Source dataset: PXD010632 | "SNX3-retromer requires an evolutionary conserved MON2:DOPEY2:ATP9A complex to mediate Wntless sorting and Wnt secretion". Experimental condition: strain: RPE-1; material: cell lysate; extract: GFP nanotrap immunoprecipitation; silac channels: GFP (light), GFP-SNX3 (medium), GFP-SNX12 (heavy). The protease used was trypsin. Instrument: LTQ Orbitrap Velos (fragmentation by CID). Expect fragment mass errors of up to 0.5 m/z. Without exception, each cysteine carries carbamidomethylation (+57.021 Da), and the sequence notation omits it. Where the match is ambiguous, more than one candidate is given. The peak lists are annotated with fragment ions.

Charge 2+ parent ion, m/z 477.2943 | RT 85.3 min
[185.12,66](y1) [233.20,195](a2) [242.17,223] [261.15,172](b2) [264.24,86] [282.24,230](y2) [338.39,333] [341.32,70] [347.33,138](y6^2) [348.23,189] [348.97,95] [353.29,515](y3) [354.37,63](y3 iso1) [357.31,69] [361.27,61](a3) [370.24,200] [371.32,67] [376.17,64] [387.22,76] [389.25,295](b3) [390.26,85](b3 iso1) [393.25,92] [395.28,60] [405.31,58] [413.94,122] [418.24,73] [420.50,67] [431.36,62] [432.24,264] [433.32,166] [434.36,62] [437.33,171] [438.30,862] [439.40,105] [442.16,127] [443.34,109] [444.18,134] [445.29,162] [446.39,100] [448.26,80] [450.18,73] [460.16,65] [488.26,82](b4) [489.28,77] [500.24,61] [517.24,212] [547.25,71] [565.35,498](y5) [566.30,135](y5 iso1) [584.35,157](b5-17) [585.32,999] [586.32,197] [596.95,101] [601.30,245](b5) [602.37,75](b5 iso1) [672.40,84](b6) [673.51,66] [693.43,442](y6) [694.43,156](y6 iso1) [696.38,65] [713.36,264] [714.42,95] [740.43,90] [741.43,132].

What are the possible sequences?
LFQVLAPR(+10), secure

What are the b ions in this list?
b2, b3, b4, b5 and b6.

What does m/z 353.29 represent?
m/z 353.29, ion y3, the last 3 residues (APR), charge 1+.

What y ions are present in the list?
y1, y2, y3, y5 and y6.

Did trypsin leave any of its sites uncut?
There are none.